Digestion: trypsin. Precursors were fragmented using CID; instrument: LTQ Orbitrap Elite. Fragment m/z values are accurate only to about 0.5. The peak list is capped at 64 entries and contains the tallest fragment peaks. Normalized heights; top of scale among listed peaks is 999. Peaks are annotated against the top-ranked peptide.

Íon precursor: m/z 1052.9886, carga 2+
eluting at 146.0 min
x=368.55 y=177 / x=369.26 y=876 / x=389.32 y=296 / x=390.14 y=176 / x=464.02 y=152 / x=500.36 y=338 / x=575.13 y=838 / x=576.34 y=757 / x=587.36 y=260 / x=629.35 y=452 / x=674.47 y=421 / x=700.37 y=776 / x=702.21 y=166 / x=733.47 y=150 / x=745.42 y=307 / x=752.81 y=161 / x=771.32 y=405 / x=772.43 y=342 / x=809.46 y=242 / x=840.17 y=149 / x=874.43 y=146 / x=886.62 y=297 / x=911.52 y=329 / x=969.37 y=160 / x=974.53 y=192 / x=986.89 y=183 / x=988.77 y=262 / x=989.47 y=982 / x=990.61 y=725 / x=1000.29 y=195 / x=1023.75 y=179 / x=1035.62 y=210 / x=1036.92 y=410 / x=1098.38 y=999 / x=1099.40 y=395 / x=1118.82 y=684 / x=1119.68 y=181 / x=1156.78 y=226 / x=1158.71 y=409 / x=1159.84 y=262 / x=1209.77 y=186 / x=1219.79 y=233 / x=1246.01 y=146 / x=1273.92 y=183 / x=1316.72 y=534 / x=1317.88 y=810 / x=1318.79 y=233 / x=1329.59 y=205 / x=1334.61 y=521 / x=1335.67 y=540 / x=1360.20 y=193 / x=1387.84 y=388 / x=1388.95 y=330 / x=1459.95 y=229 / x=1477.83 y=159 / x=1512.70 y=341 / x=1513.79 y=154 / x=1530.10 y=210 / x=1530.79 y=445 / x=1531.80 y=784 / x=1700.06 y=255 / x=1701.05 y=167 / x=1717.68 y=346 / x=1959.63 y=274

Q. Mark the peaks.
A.
* 389.32 = y3 +LEK
* 575.13 = y4 +W
* 674.47 = y5 +V
* 745.42 = y6 +A
* 989.47 = y8 +PF
* 1118.82 = y9 +E
* 1219.79 = y10 +T
* 1334.61 = y11 +D
* 369.26 = b3 +[Gln->pyro-Glu]-QQE
* 500.36 = b4 +M
* 629.35 = b5 +E
* 700.37 = b6 +A
* 771.32 = b7 +A
* 886.62 = b8 +D
* 1530.79 = b14
* 874.43 = y7-18
* 1459.95 = y13-17
* 988.77 = y17-18^2+
* 969.37 = b9-18
* 1512.70 = b14-18
* 990.61 = y8 iso1
* 1119.68 = y9 iso1
* 1335.67 = y11 iso1

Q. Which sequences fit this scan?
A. [Gln->pyro-Glu]-QQEMEAADTEPFAVWLEK
Confidence: 99%

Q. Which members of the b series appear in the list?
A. b3, b4, b5, b6, b7, b8 and b14.